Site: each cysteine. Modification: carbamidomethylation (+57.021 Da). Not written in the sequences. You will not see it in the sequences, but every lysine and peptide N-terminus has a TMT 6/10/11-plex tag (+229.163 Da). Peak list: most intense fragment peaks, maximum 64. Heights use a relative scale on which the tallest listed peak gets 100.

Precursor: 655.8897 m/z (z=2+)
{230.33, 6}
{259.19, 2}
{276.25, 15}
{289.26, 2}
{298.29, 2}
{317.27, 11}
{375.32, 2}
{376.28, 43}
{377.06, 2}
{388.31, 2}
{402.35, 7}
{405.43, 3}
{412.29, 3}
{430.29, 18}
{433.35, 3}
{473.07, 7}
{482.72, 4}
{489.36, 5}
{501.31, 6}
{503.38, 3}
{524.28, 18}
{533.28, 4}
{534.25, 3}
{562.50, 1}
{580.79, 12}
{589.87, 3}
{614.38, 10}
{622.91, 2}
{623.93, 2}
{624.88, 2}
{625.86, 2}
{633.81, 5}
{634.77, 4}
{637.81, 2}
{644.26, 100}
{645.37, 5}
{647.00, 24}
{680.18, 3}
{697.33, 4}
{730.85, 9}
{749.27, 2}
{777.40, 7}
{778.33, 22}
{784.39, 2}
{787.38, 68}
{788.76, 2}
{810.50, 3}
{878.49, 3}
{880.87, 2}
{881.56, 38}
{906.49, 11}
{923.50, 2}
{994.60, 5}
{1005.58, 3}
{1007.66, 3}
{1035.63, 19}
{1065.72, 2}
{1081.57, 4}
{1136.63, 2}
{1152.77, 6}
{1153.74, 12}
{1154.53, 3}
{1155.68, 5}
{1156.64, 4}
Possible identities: {"SIPSYTGK": "99%"}
Intensity explained: 30%; Backbone bonds with an ion: 6 of 7; Source protein: Centrosomal protein of 44 kDa (PAPYR_4706, A0ABQ8UJJ3); Organism: Paratrimastix pyriformis
Marked peaks:
{230.33, 6} ?
{259.19, 2} ?
{276.25, 15} ?
{289.26, 2} a_1
{298.29, 2} ?
{317.27, 11} b_1
{375.32, 2} ?
{376.28, 43} y_1
{377.06, 2} ?
{388.31, 2} ?
{402.35, 7} a_2
{405.43, 3} ?
{412.29, 3} b_2-H2O
{430.29, 18} b_2
{433.35, 3} y_2
{473.07, 7} ?
{482.72, 4} ?
{489.36, 5} ?
{501.31, 6} ?
{503.38, 3} ?
{524.28, 18} ?
{533.28, 4} ?
{534.25, 3} ?
{562.50, 1} ?
{580.79, 12} ?
{589.87, 3} ?
{614.38, 10} b_4
{622.91, 2} ?
{623.93, 2} ?
{624.88, 2} ?
{625.86, 2} ?
{633.81, 5} ?
{634.77, 4} ?
{637.81, 2} ?
{644.26, 100} ?
{645.37, 5} ?
{647.00, 24} precursor-H2O 2+
{680.18, 3} ?
{697.33, 4} y_4
{730.85, 9} ?
{749.27, 2} ?
{777.40, 7} b_5
{778.33, 22} ?
{784.39, 2} ?
{787.38, 68} ?
{788.76, 2} ?
{810.50, 3} ?
{878.49, 3} b_6
{880.87, 2} ?
{881.56, 38} y_6
{906.49, 11} ?
{923.50, 2} ?
{994.60, 5} y_7
{1005.58, 3} ?
{1007.66, 3} ?
{1035.63, 19} ?
{1065.72, 2} ?
{1081.57, 4} ?
{1136.63, 2} ?
{1152.77, 6} ?
{1153.74, 12} ?
{1154.53, 3} ?
{1155.68, 5} ?
{1156.64, 4} ?

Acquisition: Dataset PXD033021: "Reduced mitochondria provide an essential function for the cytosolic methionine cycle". The sample was sourced from Paratrimastix pyriformis. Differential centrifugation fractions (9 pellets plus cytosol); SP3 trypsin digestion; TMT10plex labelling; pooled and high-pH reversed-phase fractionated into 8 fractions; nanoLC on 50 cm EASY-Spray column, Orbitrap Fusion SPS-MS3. Experimental condition: material: cells; tmt channels: differential centrifugation subcellular fractions (LOPIT). The protease used was trypsin. Instrument = Orbitrap Fusion; fragmentation = CID. Fragment tolerance: 0.5 m/z.